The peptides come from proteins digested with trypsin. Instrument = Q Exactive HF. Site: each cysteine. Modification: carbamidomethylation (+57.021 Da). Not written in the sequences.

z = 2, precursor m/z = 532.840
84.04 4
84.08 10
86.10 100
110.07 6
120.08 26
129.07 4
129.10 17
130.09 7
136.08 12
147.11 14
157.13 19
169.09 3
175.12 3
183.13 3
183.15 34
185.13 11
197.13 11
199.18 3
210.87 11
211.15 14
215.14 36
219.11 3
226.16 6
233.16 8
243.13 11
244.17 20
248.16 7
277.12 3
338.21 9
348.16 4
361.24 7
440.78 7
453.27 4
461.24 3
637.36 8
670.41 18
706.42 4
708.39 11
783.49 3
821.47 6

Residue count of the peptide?
Residues: 10.

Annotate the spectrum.
147.11: y1 +K
244.17: y2 +P
670.41: y6
783.49: y7 +I
440.78: y8++ +P
185.13: b2 +AL
129.10: y1-H2O
130.09: y1-NH3
226.16: y2-H2O
157.13: a2
183.15: internal LP-CO
211.15: internal LP
215.14: internal IE-CO
243.13: internal IE
453.27: internal PIIE
84.04: immonium E-H2O
84.08: immonium K-NH3
86.10: immonium L/I

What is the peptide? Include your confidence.
ALPIIEIAPK
Confidence: 0.99

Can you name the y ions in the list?
y1, y2, y6, y7 and y8.

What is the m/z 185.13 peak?
The signal at m/z 185.13 is annotated b2: the first 2 residues (AL), charge 1+.

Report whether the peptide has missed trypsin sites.
No site was missed.